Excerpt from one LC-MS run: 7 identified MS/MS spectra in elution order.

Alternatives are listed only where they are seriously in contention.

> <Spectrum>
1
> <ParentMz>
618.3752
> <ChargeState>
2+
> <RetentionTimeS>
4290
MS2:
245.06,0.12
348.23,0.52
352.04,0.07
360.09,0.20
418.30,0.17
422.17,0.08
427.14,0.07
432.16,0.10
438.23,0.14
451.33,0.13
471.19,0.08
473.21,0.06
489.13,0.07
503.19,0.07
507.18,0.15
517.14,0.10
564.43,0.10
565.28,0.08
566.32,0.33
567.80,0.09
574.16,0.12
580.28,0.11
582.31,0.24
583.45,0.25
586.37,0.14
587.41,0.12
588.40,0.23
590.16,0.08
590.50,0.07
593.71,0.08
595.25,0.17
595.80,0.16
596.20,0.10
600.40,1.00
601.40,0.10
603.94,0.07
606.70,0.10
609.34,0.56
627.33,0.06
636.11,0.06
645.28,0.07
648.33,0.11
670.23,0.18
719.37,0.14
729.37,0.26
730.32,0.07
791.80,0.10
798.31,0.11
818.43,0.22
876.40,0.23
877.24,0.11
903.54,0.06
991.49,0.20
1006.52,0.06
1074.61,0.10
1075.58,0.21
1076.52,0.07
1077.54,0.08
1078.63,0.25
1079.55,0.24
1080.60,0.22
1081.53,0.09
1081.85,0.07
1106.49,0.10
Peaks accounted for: 418.30 [b_1], 517.14 [b_2], 588.40 [b_3], 609.34 [p-H2O++], 648.33 [y_6], 719.37 [y_7], 818.43 [y_8], 903.54 [b_6]
Leading candidate: [TMTpro]-LVAPAFSAR - fairly high, 90%
PTMs: a TMTpro tag on the N-terminus | Chemical formula: C51[13C]7H95N13[15N]2O14

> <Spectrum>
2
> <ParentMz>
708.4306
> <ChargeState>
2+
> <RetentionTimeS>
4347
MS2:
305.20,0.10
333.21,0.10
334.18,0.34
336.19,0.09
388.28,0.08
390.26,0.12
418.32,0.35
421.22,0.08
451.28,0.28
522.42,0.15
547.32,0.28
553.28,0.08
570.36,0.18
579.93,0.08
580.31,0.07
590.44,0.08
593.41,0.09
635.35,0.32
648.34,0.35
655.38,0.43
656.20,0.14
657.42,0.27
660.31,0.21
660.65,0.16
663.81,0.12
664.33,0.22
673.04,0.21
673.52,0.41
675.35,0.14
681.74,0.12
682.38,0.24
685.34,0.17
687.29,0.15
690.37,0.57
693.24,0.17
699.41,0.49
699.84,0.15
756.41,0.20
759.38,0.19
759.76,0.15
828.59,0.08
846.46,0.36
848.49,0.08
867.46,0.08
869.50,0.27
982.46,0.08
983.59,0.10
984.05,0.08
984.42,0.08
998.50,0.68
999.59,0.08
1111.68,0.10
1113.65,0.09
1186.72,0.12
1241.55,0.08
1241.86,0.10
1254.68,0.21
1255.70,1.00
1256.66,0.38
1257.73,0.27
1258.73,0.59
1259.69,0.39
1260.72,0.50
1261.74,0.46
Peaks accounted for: 390.26 [a_1], 418.32 [b_1], 547.32 [b_2], 553.28 [y_5-NH3], 570.36 [y_5], 657.42 [y_6], 660.31 [b_3], 699.41 [p-H2O++], 756.41 [y_7], 759.38 [b_4], 828.59 [b_5-H2O], 846.46 [b_5], 869.50 [y_8], 982.46 [b_7-H2O], 998.50 [y_9], 999.59 [y_9 isotope], 1113.65 [b_8], 1241.86 [b_9]
Leading candidate: [TMTpro]-LEIVSPGLQR - high, 99%
PTMs: a TMTpro tag on the N-terminus | Chemical formula: C57[13C]7H111N15[15N]2O18

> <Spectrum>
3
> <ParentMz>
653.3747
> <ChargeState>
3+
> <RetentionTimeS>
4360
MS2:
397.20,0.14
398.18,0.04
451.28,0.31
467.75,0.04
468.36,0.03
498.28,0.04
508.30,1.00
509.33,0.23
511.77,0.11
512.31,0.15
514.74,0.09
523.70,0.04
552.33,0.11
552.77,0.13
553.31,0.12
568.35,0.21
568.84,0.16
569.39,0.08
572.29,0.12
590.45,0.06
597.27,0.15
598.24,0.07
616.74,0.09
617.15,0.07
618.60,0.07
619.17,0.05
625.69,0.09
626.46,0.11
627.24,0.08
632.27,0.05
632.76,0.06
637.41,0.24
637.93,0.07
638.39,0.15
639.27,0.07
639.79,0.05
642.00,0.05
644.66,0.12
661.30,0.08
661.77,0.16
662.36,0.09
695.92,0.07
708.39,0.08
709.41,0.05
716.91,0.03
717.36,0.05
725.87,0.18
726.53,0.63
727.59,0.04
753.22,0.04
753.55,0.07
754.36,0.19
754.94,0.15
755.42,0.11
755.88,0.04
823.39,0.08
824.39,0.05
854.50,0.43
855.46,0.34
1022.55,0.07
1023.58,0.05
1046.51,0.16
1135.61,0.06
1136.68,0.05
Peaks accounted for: 451.28 [y_1], 508.30 [y_2], 509.33 [y_2 isotope], 511.77 [b_7++], 552.77 [y_8++], 568.35 [b_8++], 572.29 [b_3-H2O], 590.45 [b_3], 625.69 [b_9++], 637.41 [y_3], 661.77 [b_10++], 708.39 [y_4], 725.87 [b_11++], 753.55 [b_4], 754.36 [b_12++], 823.39 [y_5], 824.39 [y_5 isotope], 854.50 [b_5], 1022.55 [b_7], 1023.58 [b_7 isotope], 1135.61 [b_8], 1136.68 [b_8 isotope]
Leading candidate: [TMTpro]-ATLYTPALDAEGK[TMTpro] - high, 99%
PTMs: a TMTpro tag on the N-terminus and a TMTpro tag on K13 | Chemical formula: C76[13C]14H146N16[15N]4O27

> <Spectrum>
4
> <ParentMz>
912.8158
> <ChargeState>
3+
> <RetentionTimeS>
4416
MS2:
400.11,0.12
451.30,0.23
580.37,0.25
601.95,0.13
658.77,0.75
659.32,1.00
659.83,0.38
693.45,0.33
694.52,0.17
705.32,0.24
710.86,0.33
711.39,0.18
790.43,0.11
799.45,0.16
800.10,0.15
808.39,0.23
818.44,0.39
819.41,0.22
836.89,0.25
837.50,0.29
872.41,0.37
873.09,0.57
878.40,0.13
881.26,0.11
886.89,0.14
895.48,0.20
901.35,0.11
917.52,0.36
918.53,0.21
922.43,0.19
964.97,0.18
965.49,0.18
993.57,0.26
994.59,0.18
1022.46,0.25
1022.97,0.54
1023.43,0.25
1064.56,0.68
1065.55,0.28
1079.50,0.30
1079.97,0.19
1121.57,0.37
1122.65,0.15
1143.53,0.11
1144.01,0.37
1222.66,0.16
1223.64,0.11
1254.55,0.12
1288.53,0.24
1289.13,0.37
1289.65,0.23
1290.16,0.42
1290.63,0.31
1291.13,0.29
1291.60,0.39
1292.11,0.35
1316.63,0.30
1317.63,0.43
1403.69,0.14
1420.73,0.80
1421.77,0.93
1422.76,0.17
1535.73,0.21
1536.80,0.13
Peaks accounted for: 451.30 [y_1], 580.37 [y_2], 659.32 [b_9++], 693.45 [y_3], 694.52 [y_3 isotope], 705.32 [b_4], 710.86 [y_11++], 790.43 [y_4-H2O or a_5], 799.45 [b_12-H2O++], 808.39 [y_4 or b_12++], 818.44 [b_5], 819.41 [b_5 isotope], 836.89 [y_13++ or b_13++], 872.41 [b_14++], 917.52 [b_6], 918.53 [b_6 isotope], 922.43 [y_5], 964.97 [b_16++], 993.57 [y_6], 994.59 [y_6 isotope], 1022.97 [b_17++], 1064.56 [y_7 or b_7], 1079.50 [b_18++], 1121.57 [y_8], 1122.65 [y_8 isotope], 1144.01 [b_19++], 1222.66 [y_9], 1223.64 [y_9 isotope], 1316.63 [b_9], 1403.69 [y_11-NH3], 1420.73 [y_11], 1535.73 [y_12], 1536.80 [y_12 isotope]
Leading candidate: [TMTpro]-AAEELVFHDPTTGAANDIEK[TMTpro] - high, 99%
PTMs: a TMTpro tag on the N-terminus and a TMTpro tag on K20 | Chemical formula: C108[13C]14H192N26[15N]4O40

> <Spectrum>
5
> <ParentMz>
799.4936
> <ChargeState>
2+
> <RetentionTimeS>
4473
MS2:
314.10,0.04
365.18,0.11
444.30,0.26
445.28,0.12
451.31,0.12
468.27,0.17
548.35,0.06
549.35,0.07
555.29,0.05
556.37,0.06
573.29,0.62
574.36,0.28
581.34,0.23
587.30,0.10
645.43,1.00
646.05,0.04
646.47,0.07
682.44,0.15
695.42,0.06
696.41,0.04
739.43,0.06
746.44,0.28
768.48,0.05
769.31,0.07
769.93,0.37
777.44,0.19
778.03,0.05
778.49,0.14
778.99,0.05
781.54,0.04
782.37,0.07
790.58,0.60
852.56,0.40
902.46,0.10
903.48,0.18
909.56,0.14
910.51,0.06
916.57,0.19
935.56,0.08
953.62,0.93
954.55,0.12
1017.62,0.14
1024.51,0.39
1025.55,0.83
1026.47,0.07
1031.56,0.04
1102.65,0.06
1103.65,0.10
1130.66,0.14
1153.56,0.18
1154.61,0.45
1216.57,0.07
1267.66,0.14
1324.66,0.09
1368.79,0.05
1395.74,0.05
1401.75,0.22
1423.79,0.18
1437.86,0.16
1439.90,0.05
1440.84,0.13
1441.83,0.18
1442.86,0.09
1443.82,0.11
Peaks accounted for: 451.31 [y_1], 468.27 [b_1], 548.35 [y_2], 581.34 [b_2], 645.43 [y_3], 682.44 [b_3], 739.43 [b_4], 746.44 [y_4], 790.58 [p-H2O++], 852.56 [b_5], 916.57 [y_6], 935.56 [b_6-H2O], 953.62 [b_6], 954.55 [b_6 isotope], 1017.62 [y_7], 1130.66 [y_8]
Leading candidate: [TMTpro]-YLTGLTPPK[TMTpro] - high, 99%
PTMs: a TMTpro tag on the N-terminus and a TMTpro tag on K9 | Chemical formula: C63[13C]14H126N12[15N]4O19

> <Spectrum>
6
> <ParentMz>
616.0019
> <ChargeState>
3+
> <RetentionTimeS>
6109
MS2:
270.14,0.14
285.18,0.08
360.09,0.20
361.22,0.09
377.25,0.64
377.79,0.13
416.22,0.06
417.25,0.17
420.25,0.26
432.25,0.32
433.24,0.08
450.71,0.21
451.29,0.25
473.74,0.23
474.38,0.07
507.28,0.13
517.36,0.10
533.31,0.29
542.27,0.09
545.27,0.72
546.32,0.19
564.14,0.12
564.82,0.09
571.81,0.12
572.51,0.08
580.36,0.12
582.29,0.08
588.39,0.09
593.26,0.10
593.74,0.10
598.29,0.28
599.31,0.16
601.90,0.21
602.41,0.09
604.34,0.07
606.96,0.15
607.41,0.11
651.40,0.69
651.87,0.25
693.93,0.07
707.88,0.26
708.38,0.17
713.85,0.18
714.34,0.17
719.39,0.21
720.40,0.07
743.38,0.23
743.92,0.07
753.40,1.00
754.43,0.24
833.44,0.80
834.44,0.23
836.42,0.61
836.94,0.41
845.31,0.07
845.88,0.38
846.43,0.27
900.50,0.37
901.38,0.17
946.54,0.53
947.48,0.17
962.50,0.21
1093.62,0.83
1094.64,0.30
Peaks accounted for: 361.22 [y_3], 377.25 [y_7++], 420.25 [b_1], 432.25 [y_4], 433.24 [y_4 isotope], 450.71 [y_8++], 507.28 [y_9++], 533.31 [b_2], 545.27 [y_5], 546.32 [y_5 isotope], 606.96 [b_7-H2O++], 651.40 [b_8++], 707.88 [b_9++], 713.85 [y_12++], 719.39 [b_3], 720.40 [b_3 isotope], 743.38 [b_10++], 753.40 [y_7], 754.43 [y_7 isotope], 833.44 [b_4], 834.44 [b_4 isotope], 836.42 [b_12++], 900.50 [y_8], 901.38 [y_8 isotope], 946.54 [b_5], 947.48 [b_5 isotope], 1093.62 [b_6], 1094.64 [b_6 isotope]
Leading candidate: [TMTpro]-DLWNLFHAIAADR - high, 99%
PTMs: a TMTpro tag on the N-terminus | Chemical formula: C79[13C]7H129N21[15N]2O22

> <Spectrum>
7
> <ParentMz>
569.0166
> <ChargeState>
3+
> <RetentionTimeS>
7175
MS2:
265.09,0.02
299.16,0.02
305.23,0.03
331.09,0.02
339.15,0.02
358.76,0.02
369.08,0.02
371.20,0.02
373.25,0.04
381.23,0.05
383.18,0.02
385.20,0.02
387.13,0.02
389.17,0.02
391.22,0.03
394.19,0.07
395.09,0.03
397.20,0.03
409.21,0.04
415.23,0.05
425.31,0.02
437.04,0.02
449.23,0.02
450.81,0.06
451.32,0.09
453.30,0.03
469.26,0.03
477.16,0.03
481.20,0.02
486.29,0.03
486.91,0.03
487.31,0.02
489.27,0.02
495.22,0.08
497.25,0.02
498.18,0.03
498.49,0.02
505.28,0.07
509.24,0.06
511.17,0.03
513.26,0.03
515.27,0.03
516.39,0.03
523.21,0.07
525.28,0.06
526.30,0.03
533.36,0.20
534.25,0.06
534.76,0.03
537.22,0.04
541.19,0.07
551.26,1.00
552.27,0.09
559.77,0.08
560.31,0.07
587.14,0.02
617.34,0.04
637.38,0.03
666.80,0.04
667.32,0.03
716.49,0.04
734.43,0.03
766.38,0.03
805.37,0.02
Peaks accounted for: 373.25 [y_3], 495.22 [y_9++], 734.43 [y_6], 805.37 [y_7]
Leading candidate: [TMTpro]-AQLVALADFVVVR - fairly high, 90%
PTMs: a TMTpro tag on the N-terminus | Chemical formula: C73[13C]7H134N18[15N]2O20

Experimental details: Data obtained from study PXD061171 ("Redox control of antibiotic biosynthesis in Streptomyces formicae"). Biological source: Streptomyces formicae. The study examines how the formicamycin biosynthetic gene cluster in Streptomyces formicae is regulated by its pathway-specific regulators, including the redox-sensitive MarR-family repressor ForJ. Whole-cell proteomics compared wild type with a forJ deletion mutant grown on solid medium, using TMT16plex multiplexing with high-pH reversed-phase fractionation. Sample conditions: material: whole-cell biomass; medium: SFM agar; time: 5 days growth. Peptides were generated by digestion with trypsin. The fragmentation method was CID, and the measurements were made on Orbitrap Eclipse. Fragment m/z values are accurate only to about 0.5.